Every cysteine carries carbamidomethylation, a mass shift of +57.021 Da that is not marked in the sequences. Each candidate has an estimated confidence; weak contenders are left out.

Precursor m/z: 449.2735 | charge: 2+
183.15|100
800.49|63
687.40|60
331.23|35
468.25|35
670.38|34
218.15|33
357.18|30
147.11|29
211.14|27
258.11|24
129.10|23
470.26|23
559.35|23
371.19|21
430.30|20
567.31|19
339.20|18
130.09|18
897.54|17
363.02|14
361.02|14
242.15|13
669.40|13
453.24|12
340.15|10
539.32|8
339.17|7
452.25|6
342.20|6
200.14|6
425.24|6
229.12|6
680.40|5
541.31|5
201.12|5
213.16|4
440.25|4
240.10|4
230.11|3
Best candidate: PLQEVLAK 99%
Formula: C41H72N10O12
Calculated monoisotopic mass: 896.5331 Da
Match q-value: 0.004
Specificity: one end was not made by the enzyme
Stretches of unproven order: none
Assignments:
* 129.10 = y1-H2O
* 130.09 = y1-NH3
* 147.11 = y1
* 183.15 = a2
* 200.14 = y2-H2O
* 201.12 = y2-NH3
* 211.14 = b2
* 213.16 = VL internal
* 218.15 = y2
* 229.12 = EV internal
* 230.11 = QE-CO internal
* 240.10 = QE-H2O internal
* 242.15 = LQ internal
* 258.11 = QE internal
* 331.23 = y3
* 339.17 = QEV-H2O internal
* 339.20 = b3
* 342.20 = EVL internal
* 357.18 = QEV internal
* 371.19 = LQE internal
* 430.30 = y4
* 440.25 = a4
* 468.25 = b4
* 470.26 = LQEV internal
* 539.32 = a5
* 559.35 = y5
* 567.31 = b5
* 669.40 = y6-H2O
* 670.38 = y6-NH3
* 680.40 = b6
* 687.40 = y6
* 800.49 = y7
* 897.54 = precursor

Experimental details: The study covers Spodoptera frugiperda and Trichoplusia ni. Recorded for this sample: strain: High Five; material: cells; extract: tryptic peptides, high pH reversed-phase prefractionated; method: MaxQuant Andromeda peak list, HCD FTMS. Protease: trypsin. Fragment m/z values are singly charged equivalents where a charge could be assigned, and as recorded otherwise.